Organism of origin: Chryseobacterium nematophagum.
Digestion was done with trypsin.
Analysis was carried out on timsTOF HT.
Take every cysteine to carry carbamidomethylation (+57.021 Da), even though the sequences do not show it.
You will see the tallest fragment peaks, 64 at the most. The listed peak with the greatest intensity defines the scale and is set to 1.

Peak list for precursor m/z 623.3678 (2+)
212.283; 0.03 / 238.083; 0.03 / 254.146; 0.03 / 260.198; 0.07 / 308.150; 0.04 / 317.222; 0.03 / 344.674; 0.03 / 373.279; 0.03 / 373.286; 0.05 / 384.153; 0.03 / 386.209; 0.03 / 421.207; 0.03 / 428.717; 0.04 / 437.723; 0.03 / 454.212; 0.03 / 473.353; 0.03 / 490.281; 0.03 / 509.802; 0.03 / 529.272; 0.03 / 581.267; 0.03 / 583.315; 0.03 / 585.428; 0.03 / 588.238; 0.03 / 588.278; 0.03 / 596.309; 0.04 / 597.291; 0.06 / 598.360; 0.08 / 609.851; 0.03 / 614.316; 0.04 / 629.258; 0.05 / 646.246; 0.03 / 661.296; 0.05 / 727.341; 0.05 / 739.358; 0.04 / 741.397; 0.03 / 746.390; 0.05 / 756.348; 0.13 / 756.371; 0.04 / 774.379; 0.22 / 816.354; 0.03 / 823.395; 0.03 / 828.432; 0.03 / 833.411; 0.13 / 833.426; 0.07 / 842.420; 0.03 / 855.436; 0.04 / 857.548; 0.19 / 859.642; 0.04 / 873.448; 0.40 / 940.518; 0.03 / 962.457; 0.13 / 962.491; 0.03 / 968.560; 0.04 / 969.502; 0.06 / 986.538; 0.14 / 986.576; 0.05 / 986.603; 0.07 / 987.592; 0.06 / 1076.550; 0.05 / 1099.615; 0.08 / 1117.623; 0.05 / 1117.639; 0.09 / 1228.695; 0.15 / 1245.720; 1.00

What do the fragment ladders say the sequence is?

The neutral mass is 1244.721 Da for the 2+ precursor at m/z 623.3678.

Reading from the C-terminal end, the y series starts at water plus a proton (19.018):
y2 260.198: +241.180 = a gap that could be K + L/I
y3 373.279: +113.081 = L/I
y5 585.428: +212.149 = a gap that could be L/I + V
y(n) 857.548: +272.120 = unidentified residues
y(n) 986.576: +129.028 = E
y(n) 1117.623: +131.047 = M
End of the y ladder to MH+: 128.11 = K

b series, reading in from the N-terminus, initial value a proton (1.007):
b(n) 661.296: +660.289 = unidentified residues
b(n) 774.379: +113.083 = L/I
b(n) 873.448: +99.069 = V
b(n) 986.538: +113.090 = L/I
b(n) 1099.615: +113.077 = L/I
From the end of the b ladder to the whole peptide (MH+, less water): 128.10 = K

That gives KME[gap 272.120]LVLLK; these steps do not settle the rest. Each L may be isoleucine.

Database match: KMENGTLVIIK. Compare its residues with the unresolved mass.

The gap of 272.120 is NGT, calculated 272.112.
Whole peptide: calculated 1244.716 Da, measured 1244.721.

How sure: firm
Assignments: 260.198 is y2 | 373.279 is y3 | 428.717 is b8-NH3^2+ | 585.428 is y5 | 661.296 is b6 | 746.390 is a7 | 756.371 is b7-H2O | 774.379 is b7 | 855.436 is b8-H2O | 857.548 is y8 | 873.448 is b8 | 968.560 is y9-H2O | 969.502 is b9-NH3 | 986.538 is b9 | 986.576 is y9 | 1099.615 is b10 | 1117.623 is y10 | 1245.720 is parent